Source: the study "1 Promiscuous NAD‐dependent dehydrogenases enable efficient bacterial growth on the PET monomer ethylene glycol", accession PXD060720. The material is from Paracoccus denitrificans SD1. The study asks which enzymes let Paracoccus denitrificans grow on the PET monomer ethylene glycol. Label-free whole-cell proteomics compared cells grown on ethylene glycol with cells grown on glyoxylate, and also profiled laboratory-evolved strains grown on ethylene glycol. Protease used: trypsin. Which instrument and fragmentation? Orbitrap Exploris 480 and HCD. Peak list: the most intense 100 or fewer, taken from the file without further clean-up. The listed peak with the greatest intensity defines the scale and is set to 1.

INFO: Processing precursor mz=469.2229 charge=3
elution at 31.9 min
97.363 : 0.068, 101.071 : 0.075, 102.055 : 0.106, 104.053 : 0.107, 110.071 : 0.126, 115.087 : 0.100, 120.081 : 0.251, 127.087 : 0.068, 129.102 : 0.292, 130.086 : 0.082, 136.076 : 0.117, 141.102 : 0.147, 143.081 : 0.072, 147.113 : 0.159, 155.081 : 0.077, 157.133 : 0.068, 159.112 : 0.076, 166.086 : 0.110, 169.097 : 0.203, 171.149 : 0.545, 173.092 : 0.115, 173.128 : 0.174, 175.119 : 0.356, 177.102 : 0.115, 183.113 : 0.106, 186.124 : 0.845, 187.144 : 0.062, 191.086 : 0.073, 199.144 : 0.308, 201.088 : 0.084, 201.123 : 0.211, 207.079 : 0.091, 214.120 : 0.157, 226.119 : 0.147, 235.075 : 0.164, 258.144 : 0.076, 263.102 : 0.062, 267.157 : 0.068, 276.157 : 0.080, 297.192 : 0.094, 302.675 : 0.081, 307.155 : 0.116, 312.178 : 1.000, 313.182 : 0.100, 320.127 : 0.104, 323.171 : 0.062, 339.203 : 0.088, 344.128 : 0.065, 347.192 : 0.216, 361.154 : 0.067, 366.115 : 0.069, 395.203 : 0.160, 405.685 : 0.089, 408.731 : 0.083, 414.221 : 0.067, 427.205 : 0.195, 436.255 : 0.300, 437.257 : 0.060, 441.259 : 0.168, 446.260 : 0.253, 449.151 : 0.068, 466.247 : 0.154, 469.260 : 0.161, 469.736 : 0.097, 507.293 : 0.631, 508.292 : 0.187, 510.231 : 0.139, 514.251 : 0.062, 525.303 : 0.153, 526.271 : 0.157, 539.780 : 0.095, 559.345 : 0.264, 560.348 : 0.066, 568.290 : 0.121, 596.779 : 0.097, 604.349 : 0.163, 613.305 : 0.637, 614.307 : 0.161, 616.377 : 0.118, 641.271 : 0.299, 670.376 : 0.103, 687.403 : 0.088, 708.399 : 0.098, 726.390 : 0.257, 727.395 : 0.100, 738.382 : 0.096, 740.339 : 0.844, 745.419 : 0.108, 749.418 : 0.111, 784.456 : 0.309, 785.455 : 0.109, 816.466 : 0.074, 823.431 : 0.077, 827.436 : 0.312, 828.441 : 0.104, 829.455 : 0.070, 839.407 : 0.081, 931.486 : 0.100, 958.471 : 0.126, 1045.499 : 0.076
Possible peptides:
#1 NVM[+15.9949]SMTLSVDHR, 98%
Modified residues: oxidation on M3; Elemental formula: C56H96N18O20S2; Theoretical neutral mass: 1404.6490 Da; Share of listed intensity explained: 33%; Observed mass: 1404.647 Da; Residues whose order the peaks leave open: N1-V2
Peak assignments: y2 312.18; a2 186.12; y5 613.31; y1 175.12; y7 827.44; y6 726.39; y3 427.21; y5 isotope 614.31; y4 526.27; b2 214.12; y8 958.47; imm H 110.07; y5 2+ 307.16; imm M 104.05; y7 isotope 828.44; int(SMT) 320.13; y6 isotope 727.40; y2 isotope 313.18; y10 2+ 596.78; y9 1045.50; int(M[+15.9949]SM) 366.12; b3 361.15; y7 2+ 414.22; b3-NH3 344.13; y9-H2O 2+ 514.25